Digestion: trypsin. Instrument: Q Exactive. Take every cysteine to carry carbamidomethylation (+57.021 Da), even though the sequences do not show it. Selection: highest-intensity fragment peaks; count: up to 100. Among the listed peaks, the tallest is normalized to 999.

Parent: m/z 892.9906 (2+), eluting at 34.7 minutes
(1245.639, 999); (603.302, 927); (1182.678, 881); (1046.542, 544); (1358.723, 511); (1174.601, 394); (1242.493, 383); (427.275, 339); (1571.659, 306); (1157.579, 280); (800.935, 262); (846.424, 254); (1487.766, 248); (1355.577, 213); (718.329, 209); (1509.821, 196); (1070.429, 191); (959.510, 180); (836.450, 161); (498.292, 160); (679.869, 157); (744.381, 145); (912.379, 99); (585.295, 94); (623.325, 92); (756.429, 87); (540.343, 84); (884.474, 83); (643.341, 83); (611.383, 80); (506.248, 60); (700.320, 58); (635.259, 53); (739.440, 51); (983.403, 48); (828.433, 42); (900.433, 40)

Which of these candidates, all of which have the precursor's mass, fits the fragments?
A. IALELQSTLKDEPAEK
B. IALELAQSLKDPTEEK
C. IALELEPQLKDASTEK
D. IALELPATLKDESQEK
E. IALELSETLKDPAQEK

B; IALELAQSLKDPTEEK. Count of matched b and y ions: 10 for A, 20 for B, 10 for C, 10 for D and 11 for E.

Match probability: 99%
Identified fragments: 506.248: y4, 540.343: b5, 585.295: y5-H2O, 603.302: y5, 611.383: b6, 623.325: y11++, 679.869: y12++, 700.320: y6-H2O, 718.329: y6, 739.440: b7, 744.381: y13++, 800.935: y14++, 836.450: y15++, 846.424: y7, 884.474: precursor-NH3++, 959.510: y8, 1046.542: y9, 1157.579: y10-NH3, 1174.601: y10, 1182.678: b11, 1245.639: y11, 1358.723: y12, 1487.766: y13, 1509.821: b14